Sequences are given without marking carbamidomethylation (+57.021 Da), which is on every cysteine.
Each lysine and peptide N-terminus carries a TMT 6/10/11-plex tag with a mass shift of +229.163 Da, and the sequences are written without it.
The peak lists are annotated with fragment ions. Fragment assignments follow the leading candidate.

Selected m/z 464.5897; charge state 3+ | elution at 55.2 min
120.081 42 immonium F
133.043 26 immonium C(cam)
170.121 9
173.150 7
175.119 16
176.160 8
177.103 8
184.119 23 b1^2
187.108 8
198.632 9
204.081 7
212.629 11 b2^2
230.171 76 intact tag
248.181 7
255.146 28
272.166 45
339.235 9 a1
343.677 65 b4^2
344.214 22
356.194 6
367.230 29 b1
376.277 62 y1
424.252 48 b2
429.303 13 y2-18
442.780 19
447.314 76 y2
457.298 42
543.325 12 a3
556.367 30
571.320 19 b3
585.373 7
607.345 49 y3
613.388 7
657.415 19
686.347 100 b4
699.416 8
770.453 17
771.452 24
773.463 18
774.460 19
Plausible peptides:
- HGFDVCAK [almost certain]
Modified residues: only the fixed ones; Elemental formula: C56[13C]8H100N14[15N]2O16S; Precursor error: +2.8 ppm; Share of listed intensity explained: 63%; Bond coverage: 7 of 7; Source protein: Solute carrier family 12 member 5 (Slc12a5, Q91V14); Measured neutral mass: 1390.747 Da; Stretches of unproven order: none

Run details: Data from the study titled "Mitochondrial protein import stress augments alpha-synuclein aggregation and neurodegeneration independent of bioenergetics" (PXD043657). The material is from Mus musculus. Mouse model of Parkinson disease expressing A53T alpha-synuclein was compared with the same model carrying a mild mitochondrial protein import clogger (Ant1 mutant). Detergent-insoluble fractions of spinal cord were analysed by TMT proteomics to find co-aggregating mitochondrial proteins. Recorded for this sample: material: spinal cord, Triton X-100 insoluble fraction; extract: 0.5% Triton X-100 insoluble fraction. Digestion protease: trypsin. Source instrument: Orbitrap Fusion Lumos.